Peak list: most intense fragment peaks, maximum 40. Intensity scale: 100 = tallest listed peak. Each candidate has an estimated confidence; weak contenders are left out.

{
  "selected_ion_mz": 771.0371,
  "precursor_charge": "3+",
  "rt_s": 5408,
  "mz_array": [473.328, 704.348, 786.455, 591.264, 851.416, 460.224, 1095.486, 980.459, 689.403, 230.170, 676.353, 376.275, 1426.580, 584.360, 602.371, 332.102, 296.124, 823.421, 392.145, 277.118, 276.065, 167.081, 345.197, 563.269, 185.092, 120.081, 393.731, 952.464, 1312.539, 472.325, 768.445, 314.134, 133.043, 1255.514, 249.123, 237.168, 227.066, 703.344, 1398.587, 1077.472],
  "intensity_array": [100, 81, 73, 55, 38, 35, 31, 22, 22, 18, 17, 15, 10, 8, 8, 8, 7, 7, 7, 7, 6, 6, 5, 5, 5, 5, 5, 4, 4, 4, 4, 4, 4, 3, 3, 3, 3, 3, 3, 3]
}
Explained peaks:
| m/z | ion |
|---|---|
| 376.275 | y1 |
| 473.328 | y2 |
| 237.168 | y2++ |
| 602.371 | y3 |
| 689.403 | y4 |
| 786.455 | y5 |
| 393.731 | y5++ |
| 345.197 | b1 |
| 460.224 | b2 |
| 591.264 | b3 |
| 704.348 | b4 |
| 851.416 | b5 |
| 980.459 | b6 |
| 1095.486 | b7 |
| 1255.514 | b8 |
| 1312.539 | b9 |
| 1426.580 | b10 |
| 584.360 | y3-H2O |
| 768.445 | y5-H2O |
| 1077.472 | b7-H2O |
| 563.269 | a3 |
| 676.353 | a4 |
| 823.421 | a5 |
| 952.464 | a6 |
| 1398.587 | a10 |
| 167.081 | PS-H2O internal |
| 185.092 | PS internal |
| 249.123 | FE-CO internal |
| 276.065 | DC[Carbamidomethyl] internal |
| 277.118 | FE internal |
| 296.124 | PSE-H2O internal |
| 314.134 | PSE internal |
| 332.102 | C[Carbamidomethyl]GN internal |
| 392.145 | FED internal |
| 120.081 | imm. F |
| 133.043 | imm. C(cam) |
| 230.170 | cleaved tag |
Proposed peptide: [TMT6plex]-DDMIFEDC[Carbamidomethyl]GNVPSEPK[TMT6plex]
How sure: 99%
Mods: a TMT 6/10/11-plex tag on the N-terminus, carbamidomethylation on C8 and a TMT 6/10/11-plex tag on K16
Molecular formula: C93[13C]8H157N21[15N]2O34S2
Monoisotopic mass: 2310.0914 Da
Share of listed intensity explained: 98%
Bond coverage: 15 of 15
Taxon: Mus musculus
Observed mass: 2310.089 Da

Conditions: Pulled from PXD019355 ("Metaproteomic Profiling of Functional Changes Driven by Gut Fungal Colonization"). Sample species: Mus musculus. Digestion: trypsin. Data were collected with HCD fragmentation on Orbitrap Fusion Lumos.